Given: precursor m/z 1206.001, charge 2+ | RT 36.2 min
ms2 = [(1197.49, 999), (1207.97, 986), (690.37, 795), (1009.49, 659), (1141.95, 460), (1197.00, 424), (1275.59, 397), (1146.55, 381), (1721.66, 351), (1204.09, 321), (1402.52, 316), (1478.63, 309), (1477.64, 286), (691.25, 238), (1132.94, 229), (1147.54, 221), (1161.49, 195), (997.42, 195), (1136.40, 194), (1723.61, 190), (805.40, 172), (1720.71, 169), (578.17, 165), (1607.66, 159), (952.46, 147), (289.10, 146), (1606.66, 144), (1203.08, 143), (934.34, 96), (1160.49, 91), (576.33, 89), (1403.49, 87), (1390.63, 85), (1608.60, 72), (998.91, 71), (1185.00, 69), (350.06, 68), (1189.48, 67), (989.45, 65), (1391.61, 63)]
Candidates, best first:
- AGC[+57.0215]EC[+57.0215]LNESDEHGFDNC[+57.0215]LRK [0.99]
Calculated mass: 2409.9736 Da | Protein match: Thioredoxin-like protein 1 (TXNL1, O43396) | Precursor neutral mass: 2409.987 Da
Peak labels: 289.10 -> b3; 576.33 -> y4; 578.17 -> b5; 690.37 -> y5; 691.25 -> b6; 805.40 -> y6; 934.34 -> b8; 952.46 -> y7; 997.42 -> y16^2; 1009.49 -> y8; 1132.94 -> b19^2; 1136.40 -> b10; 1141.95 -> y18^2; 1146.55 -> y9; 1161.49 -> y19-H2O^2; 1197.00 -> precursor-H2O^2; 1197.49 -> precursor-NH3^2; 1275.59 -> y10; 1390.63 -> y11; 1402.52 -> b12; 1477.64 -> y12; 1478.63 -> y12 iso1; 1606.66 -> y13; 1607.66 -> y13 iso1; 1720.71 -> y14

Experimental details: This sample is of Homo sapiens origin. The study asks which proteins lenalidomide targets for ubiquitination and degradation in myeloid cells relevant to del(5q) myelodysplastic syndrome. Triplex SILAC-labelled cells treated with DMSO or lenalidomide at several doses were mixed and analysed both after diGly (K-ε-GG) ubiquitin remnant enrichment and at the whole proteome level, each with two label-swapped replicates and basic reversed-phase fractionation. The sample: extract: whole proteome; method: triplex SILAC (light/medium/heavy), basic reversed-phase fractionation, Q Exactive; silac mix: light DMSO, medium lenalidomide 1 uM, heavy lenalidomide 10 uM; fraction: 11. Proteolysis was carried out with trypsin. Fragmentation method: HCD.